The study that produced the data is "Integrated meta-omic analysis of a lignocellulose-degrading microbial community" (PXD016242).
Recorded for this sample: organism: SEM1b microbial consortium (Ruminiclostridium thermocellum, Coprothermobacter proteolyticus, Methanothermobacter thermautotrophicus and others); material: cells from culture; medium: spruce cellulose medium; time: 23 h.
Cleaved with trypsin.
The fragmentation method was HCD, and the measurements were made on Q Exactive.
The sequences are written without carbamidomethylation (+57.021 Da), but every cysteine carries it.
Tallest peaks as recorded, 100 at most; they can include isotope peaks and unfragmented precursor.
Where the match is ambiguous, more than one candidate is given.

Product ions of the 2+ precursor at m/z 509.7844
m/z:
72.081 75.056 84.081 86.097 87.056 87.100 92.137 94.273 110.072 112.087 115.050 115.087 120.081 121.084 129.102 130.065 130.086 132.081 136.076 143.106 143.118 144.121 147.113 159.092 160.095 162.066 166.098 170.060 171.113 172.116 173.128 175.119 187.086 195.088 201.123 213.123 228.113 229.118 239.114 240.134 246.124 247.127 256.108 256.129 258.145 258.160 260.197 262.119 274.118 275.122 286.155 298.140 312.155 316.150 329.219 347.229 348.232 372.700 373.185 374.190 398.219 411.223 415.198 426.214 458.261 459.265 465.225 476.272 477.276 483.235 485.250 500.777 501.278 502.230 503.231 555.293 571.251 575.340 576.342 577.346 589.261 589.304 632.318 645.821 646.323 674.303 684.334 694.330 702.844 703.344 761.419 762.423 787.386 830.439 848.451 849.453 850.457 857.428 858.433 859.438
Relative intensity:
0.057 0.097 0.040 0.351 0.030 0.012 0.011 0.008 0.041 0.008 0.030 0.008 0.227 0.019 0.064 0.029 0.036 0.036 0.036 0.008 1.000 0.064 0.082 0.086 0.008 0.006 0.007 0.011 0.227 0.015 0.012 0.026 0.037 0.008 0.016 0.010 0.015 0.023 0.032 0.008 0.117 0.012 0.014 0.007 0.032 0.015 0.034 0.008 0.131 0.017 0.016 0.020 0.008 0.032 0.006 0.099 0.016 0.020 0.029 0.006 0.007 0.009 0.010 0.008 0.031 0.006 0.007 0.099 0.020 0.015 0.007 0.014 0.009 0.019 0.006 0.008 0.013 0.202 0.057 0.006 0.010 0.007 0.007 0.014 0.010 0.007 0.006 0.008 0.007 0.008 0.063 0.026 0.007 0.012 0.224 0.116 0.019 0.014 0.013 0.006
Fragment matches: 147.113: y1 +K, 260.197: y2 +L, 347.229: y3 +S, 476.272: y4 +Q[Deamidated], 575.340: y5 +V, 761.419: y6 +W, 848.451: y7 +S, 171.113: b2 +GI, 258.145: b3 +S, 129.102: y1-H2O, 130.086: y1-NH3, 329.219: y3-H2O, 458.261: y4-H2O, 372.700: y6-NH3²⁺, 830.439: y7-H2O, 240.134: b3-H2O, 426.214: b4-H2O, 143.118: a2, 500.777: p-H2O²⁺, 173.128: int. IS-CO, 201.123: int. IS, 229.118: int. VQ[Deamidated], 246.124: int. SW-CO, 256.108: int. SW-H2O, 258.160: int. WV-CO, 274.118: int. SW, 286.155: int. WV, 298.140: int. VQ[Deamidated]S-H2O, 316.150: int. VQ[Deamidated]S, 373.185: int. SWV, 415.198: int. WVQ[Deamidated], 502.230: int. SWVQ[Deamidated], 72.081: Imm-V, 84.081: Imm-K-NH3, 86.097: Imm-L/I, 159.092: Imm-W, 87.100: Imm-L/I iso1, 144.121: a2 iso1, 160.095: Imm-W iso1, 172.116: b2 iso1, 247.127: int. SW-CO iso1, 275.122: int. SW iso1, 348.232: y3 iso1, 374.190: int. SWV iso1, 459.265: y4-H2O iso1, 477.276: y4 iso1, 501.278: p-H2O²⁺ iso1, 503.231: int. SWVQ[Deamidated] iso1, 576.342: y5 iso1, 577.346: y5 iso2, 762.423: y6 iso1, 849.453: y7 iso1, 850.457: y7 iso2
Suggested sequence: GISWVQ[Deamidated]SLK
Conf.: 99%
Mods: deamidation on Q6 | Precursor error: +4.7 ppm | Intensity explained: 79% | Cleavages seen: 7 of 8 | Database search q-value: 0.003 | Taxon: Acetivibrio thermocellus | Order not fixed by the main ion series: G1-I2